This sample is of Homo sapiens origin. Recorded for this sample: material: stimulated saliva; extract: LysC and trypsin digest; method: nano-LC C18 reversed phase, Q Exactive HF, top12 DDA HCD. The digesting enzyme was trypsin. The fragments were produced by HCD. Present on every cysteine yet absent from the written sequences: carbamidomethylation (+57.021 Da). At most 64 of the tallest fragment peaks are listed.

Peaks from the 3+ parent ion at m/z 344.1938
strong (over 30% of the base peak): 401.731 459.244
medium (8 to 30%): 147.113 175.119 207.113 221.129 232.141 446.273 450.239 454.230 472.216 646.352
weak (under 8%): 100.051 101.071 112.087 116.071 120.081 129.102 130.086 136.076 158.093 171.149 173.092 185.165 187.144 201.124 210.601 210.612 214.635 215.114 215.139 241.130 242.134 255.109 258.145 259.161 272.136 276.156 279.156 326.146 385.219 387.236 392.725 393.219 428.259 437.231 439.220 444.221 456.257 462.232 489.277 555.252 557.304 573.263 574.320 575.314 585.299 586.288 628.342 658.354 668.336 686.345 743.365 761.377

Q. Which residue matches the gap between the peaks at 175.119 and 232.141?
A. The residue matching the gap of 57.022 is glycine (G), residue mass 57.021.

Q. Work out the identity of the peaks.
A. 112.09 (Imm-R-NH3), 158.09 (y1-NH3+), 175.12 (y1+), 187.14 (int(TL-CO)), 201.12 (a2+), 214.64 (y4-H2O++), 215.11 (y2-NH3+), 215.14 (int(TL)), 232.14 (y2+), 272.14 (int(DR)), 279.16 (y5-H2O++), 385.22 (b3+), 392.73 (y7-H2O++), 393.22 (y7-NH3++), 401.73 (y7++), 428.26 (y4-H2O+), 446.27 (y4+), 450.24 (y8-H2O++), 456.26 (b4+), 459.24 (y8++), 472.22 (int(DRAE)), 557.30 (y5-H2O+), 575.31 (y5+), 585.30 (b5+), 628.34 (y6-H2O+), 646.35 (y6+), 658.35 (a6+), 668.34 (b6-H2O+), 686.35 (b6+)

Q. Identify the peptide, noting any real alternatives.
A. IDRAETLGR
Confidence in the match: very strong
Alternative assignments: n/a

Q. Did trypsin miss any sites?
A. 1: after R3.

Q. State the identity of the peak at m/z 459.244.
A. mz=459.244; ion=y8++; description=the last 8 residues (DRAETLGR), charge 2+

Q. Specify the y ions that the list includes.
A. y1, y2, y4, y5, y6, y7 and y8.

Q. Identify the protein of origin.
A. Envoplakin (EVPL, Q92817), residues 1564 to 1572.